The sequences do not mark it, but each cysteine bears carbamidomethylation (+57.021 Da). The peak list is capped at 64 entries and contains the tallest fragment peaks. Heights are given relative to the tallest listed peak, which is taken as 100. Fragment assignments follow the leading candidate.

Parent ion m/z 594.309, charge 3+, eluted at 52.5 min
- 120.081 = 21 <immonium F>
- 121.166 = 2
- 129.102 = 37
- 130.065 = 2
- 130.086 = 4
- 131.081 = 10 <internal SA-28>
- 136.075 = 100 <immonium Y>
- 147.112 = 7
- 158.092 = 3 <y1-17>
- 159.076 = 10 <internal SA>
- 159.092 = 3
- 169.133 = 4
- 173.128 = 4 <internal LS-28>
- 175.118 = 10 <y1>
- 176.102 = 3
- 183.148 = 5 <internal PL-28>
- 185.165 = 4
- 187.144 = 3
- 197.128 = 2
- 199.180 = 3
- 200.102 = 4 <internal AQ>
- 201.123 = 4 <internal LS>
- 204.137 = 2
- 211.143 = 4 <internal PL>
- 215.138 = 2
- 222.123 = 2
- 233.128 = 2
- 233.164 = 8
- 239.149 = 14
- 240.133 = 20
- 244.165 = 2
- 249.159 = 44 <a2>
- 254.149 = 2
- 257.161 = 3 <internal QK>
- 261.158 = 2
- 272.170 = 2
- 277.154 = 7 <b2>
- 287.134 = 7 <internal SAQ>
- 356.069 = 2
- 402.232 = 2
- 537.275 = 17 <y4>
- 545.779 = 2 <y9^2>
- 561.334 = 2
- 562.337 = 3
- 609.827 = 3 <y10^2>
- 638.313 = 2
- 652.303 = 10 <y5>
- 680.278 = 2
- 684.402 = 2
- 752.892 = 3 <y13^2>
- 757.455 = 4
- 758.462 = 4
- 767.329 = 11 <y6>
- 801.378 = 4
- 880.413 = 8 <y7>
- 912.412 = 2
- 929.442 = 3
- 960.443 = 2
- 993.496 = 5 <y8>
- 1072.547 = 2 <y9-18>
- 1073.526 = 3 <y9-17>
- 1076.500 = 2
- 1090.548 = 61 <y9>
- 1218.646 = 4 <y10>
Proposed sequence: YLSAQKPLLN[+0.9840]DSQFR
ID confidence: firm
PTMs: deamidation on N10; Chemical formula: C80H125N21O25; Intensity explained: 68%; Bonds covered: 9 of 14; Species: Mus musculus; Precursor neutral mass: 1779.905 Da

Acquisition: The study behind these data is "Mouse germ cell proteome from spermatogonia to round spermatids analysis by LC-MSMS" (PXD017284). The sample material stems from Mus musculus. Recorded for this sample: material: male germ cells; fraction: fraction 4. Cleavage enzyme: trypsin. The instrument was Q Exactive HF, and the fragmentation method was HCD.